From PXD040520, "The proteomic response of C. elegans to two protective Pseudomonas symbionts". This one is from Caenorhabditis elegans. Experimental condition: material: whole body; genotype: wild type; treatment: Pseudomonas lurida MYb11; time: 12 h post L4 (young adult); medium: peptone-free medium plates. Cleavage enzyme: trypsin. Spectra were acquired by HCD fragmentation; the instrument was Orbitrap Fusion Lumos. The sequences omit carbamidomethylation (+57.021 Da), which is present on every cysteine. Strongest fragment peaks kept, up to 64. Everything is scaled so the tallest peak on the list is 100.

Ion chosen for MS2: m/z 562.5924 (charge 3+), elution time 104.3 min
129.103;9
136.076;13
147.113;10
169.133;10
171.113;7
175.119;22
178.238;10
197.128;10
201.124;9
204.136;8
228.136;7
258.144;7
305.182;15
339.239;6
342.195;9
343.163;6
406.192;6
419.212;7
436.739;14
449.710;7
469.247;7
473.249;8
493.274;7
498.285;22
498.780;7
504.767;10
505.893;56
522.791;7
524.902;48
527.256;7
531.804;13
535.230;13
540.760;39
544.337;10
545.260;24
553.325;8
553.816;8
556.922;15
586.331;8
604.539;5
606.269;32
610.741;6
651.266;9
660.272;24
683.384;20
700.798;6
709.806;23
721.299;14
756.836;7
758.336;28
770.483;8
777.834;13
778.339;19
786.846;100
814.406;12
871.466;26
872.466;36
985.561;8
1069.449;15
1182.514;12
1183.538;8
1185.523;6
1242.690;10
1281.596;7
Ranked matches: unassigned
Observed mass: 1684.755 Da